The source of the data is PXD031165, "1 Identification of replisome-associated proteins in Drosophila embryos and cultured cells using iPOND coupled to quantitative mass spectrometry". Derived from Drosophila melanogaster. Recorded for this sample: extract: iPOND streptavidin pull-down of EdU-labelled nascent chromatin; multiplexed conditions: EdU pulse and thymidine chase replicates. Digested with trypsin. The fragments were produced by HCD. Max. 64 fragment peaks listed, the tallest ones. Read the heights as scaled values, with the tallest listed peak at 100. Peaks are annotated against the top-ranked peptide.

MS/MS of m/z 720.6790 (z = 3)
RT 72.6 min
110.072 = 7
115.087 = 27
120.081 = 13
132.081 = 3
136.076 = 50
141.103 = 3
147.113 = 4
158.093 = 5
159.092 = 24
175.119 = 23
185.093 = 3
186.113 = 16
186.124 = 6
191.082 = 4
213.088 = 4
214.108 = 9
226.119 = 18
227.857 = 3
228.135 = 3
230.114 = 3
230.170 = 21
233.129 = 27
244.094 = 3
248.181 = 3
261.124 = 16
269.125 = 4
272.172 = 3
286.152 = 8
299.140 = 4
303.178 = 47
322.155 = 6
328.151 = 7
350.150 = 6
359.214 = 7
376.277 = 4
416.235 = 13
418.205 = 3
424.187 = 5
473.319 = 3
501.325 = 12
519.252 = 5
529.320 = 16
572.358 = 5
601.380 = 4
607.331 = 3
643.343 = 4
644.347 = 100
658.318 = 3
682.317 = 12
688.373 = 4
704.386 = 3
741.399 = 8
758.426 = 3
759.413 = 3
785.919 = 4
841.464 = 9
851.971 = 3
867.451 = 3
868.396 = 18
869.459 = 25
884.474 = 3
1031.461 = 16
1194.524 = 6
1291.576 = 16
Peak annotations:
| m/z | ion |
|---|---|
| 175.119 | y1 |
| 303.178 | y2 |
| 418.205 | y3 |
| 519.252 | y4 |
| 682.317 | y5 |
| 868.396 | y6 |
| 1031.461 | y7 |
| 1194.524 | y8 |
| 1291.576 | y9 |
| 359.214 | b1 |
| 416.235 | b2 |
| 529.320 | b3 |
| 644.347 | b4 |
| 741.399 | b5 |
| 869.459 | b6 |
| 158.093 | y1-NH3 |
| 286.152 | y2-NH3 |
| 501.325 | a3 |
| 841.464 | a6 |
| 185.093 | internal DP-CO |
| 213.088 | internal DP |
| 226.119 | internal PQ |
| 233.129 | internal PY-CO |
| 244.094 | internal DQ |
| 261.124 | internal PY |
| 322.155 | internal YW-CO |
| 350.150 | internal YW |
| 424.187 | internal PYY |
| 136.076 | Imm-Y |
| 159.092 | Imm-W |
| 230.170 | intact tag |
First choice: (tmt)-EGIDPQPYYWYTDQR (confidence 0.99)
Molecular formula: C97[13C]4H139N22[15N]O30 | Theoretical neutral mass: 2159.0163 Da | Intensity explained: 76% | Cleavages seen: 14 of 14 | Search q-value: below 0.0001 | Source protein: Asparagine--tRNA ligase, cytoplasmic (AsnRS, Q9V434) | Position in protein: 502-516 | Protein's organism: Drosophila melanogaster | Neutral mass: 2159.015 Da | Residues the ladder does not order: none